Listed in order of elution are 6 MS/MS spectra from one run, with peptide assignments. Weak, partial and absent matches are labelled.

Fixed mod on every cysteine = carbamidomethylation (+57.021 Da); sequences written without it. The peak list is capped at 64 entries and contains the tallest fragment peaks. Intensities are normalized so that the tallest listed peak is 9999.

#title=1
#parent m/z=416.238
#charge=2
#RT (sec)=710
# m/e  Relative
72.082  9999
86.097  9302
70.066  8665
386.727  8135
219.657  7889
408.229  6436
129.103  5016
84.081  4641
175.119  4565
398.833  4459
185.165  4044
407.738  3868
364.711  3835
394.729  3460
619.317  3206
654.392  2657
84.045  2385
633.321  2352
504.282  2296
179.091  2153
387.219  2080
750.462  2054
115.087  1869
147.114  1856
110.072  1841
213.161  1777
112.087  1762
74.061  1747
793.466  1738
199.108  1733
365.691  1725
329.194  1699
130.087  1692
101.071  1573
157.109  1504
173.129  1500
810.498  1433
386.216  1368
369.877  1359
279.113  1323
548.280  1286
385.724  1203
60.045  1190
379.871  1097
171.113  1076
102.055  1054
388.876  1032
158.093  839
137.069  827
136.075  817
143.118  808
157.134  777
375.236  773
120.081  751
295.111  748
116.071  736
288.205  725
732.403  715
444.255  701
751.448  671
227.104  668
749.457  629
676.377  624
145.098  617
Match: VIATYHK
Assignment confidence: 0.45
Not ruled out: VIAIHEK and a sodium ion in place of a proton (+21.982 Da), position not fixed by the fragments (prob. 0.15); something else (prob. 0.40)
Different peptides fit this precursor.
Peaks accounted for, taking the likeliest candidate: 72.082 -> immonium V | 74.061 -> immonium T | 84.081 -> immonium K-17 | 86.097 -> immonium L/I | 110.072 -> immonium H | 129.103 -> y1-18 | 130.087 -> y1-17 | 136.075 -> immonium Y | 147.114 -> y1 | 185.165 -> a2 | 213.161 -> b2 | 548.280 -> y4 | 619.317 -> y5 | 732.403 -> y6

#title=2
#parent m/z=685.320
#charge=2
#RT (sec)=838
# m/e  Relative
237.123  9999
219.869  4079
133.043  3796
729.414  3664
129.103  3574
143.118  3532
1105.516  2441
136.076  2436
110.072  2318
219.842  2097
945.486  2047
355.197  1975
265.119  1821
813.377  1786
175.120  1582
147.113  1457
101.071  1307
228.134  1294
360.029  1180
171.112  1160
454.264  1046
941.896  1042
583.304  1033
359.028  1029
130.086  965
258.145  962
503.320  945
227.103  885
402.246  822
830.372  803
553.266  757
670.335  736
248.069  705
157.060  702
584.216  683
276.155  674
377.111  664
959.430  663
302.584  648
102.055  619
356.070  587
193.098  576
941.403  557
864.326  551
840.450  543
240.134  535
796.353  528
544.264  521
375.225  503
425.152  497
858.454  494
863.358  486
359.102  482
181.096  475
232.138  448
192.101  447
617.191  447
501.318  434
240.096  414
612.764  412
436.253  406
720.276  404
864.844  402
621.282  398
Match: unknown

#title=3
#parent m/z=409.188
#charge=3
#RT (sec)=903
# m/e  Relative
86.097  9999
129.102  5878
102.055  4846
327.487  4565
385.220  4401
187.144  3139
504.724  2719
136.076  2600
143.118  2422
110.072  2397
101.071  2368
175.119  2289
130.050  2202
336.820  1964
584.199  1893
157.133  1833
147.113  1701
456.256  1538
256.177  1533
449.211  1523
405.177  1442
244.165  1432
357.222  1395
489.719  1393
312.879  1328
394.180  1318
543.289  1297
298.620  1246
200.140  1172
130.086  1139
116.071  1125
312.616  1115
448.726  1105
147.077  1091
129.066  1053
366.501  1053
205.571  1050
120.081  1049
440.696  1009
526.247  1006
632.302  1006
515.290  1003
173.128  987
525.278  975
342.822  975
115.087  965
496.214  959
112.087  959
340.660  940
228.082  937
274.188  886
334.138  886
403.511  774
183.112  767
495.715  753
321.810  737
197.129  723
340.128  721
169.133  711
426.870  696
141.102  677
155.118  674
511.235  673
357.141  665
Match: RVEASVEAQAQ, carrying a calcium ion in place of two protons (+37.947 Da) at an undetermined site
Assignment confidence: 0.90
Peaks accounted for: 101.071 -> immonium Q | 102.055 -> immonium E | 112.087 -> immonium R-17 | 120.081 -> b2-17^2 | 129.066 -> y1-18 | 130.050 -> y1-17 | 147.077 -> y1 | 256.177 -> b2 | 357.222 -> a3 | 385.220 -> b3 | 403.511 -> prec-17^3 | 405.177 -> b7^2 | 440.696 -> b8^2 | 456.256 -> b4 | 495.715 -> b9-18^2 | 496.214 -> b9-17^2 | 504.724 -> b9^2 | 515.290 -> a5 | 525.278 -> b5-18 | 543.289 -> b5 | 584.199 -> y5

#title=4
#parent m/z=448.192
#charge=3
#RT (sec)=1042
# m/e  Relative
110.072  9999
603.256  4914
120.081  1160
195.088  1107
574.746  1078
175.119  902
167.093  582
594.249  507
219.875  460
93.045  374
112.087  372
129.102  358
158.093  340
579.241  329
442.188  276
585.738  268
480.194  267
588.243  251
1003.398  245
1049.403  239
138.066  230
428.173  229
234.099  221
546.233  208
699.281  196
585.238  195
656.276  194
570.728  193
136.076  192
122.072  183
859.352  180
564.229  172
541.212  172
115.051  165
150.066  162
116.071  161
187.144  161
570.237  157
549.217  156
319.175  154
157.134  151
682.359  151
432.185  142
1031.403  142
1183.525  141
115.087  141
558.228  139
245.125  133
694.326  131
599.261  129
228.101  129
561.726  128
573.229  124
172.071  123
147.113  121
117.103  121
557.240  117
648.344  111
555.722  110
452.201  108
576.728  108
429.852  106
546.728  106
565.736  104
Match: no reliable match

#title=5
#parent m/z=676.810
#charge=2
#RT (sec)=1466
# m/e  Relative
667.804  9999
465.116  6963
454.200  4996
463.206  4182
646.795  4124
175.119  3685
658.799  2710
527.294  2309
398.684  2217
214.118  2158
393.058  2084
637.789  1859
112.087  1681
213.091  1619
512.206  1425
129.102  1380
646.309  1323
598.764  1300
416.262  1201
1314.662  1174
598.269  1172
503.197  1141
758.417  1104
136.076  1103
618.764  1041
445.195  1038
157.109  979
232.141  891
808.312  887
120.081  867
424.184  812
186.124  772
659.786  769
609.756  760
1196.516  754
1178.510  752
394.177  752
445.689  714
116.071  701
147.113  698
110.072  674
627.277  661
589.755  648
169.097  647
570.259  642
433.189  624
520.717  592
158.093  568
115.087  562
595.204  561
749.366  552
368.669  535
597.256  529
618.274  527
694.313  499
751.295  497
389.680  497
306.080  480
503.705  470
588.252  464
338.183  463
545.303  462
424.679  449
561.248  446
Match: VNVDEVGGEALGR with a calcium ion in place of two protons (+37.947 Da) (unlocalised)
Assignment confidence: 0.90
Peaks accounted for: 112.087 -> immonium R-17 | 157.109 -> y1-18 | 158.093 -> y1-17 | 175.119 -> y1 | 186.124 -> a2 | 214.118 -> b2 | 232.141 -> y2 | 416.262 -> y4 | 454.200 -> y9-18^2 | 463.206 -> y9^2 | 512.206 -> y10-17^2 | 520.717 -> y10^2 | 527.294 -> y5-18 | 545.303 -> y5 | 561.248 -> y11-18^2 | 570.259 -> y11^2 | 595.204 -> b5 | 618.274 -> y12-18^2 | 618.764 -> y12-17^2 | 627.277 -> y12^2 | 667.804 -> prec-18^2 | 751.295 -> b7 | 758.417 -> y8 | 808.312 -> b8 | 1178.510 -> b12

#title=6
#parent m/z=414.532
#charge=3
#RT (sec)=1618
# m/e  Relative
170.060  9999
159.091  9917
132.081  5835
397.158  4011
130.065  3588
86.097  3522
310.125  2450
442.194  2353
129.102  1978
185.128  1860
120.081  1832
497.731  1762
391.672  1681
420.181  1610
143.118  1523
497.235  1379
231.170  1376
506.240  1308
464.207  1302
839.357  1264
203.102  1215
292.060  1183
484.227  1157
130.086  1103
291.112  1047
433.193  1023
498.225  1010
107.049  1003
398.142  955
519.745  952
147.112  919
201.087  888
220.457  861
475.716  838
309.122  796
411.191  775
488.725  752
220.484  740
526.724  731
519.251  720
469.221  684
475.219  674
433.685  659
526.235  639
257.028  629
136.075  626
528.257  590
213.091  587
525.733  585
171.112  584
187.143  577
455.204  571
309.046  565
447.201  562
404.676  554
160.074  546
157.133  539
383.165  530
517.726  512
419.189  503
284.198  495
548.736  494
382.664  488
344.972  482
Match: unassigned

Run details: Cleaved with trypsin. The instrument was Q Exactive HF, and the fragmentation method was HCD.